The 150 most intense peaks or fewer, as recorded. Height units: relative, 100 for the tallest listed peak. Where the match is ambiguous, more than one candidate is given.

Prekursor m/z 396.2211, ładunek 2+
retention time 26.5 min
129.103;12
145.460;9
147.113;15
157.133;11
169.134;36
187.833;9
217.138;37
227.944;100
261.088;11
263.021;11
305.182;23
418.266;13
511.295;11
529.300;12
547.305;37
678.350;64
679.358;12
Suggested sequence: IMELSAK
Estimated confidence: 99%
Could also be: none
PTMs: none; Elemental formula: C34H62N8O11S; Monoisotopic mass: 790.4259 Da; Cleavages seen: 5 of 6; Order taken from the database: S5-A6
Annotation: y1-H2O at 129.103, y1 at 147.113, a2 at 217.138, ME internal at 261.088, y3 at 305.182, y4 at 418.266, y5-H2O at 529.300, y5 at 547.305, y6 at 678.350, y6 isotope at 679.358

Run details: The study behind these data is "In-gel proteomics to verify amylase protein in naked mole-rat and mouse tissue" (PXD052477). Species in the dataset: Mus musculus and Heterocephalus glaber. The study asks how naked mole-rat hearts handle glycogen under anoxia and whether amylase protein is present in naked mole-rat and mouse organs. Heart, liver and brain homogenates from both species were separated by SDS-PAGE, and bands in the expected amylase size ranges were excised and analysed by proteomics to verify amylase. Experimental condition: extract: in-gel tryptic digest. Digestion was done with trypsin. Fragmentation was carried out by HCD, with Orbitrap Exploris 480 as the instrument.